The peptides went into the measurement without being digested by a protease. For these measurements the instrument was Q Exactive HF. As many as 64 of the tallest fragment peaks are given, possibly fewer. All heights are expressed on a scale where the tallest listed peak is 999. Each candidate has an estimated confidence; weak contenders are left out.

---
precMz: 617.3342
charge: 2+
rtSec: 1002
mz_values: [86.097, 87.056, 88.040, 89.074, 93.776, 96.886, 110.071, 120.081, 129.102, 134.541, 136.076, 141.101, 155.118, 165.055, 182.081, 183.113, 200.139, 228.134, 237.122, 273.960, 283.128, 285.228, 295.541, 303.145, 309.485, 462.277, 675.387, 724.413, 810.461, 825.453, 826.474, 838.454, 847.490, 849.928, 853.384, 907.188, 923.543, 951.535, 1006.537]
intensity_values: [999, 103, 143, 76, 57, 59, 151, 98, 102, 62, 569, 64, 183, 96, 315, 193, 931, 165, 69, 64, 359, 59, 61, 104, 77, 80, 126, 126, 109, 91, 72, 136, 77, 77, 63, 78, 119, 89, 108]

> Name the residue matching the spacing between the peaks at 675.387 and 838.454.
Gap: 163.067 | Match: tyrosine (Y) | Residue mass: 163.063

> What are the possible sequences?
NIYRKYITY [99%]

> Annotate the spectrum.
182.081 y1, 283.128 y2, 1006.537 y7, 228.134 b2, 675.387 b5, 838.454 b6, 951.535 b7, 825.453 y6-H2O, 87.056 a1, 200.139 a2, 810.461 a6, 923.543 a7, 86.097 imm L/I, 136.076 imm Y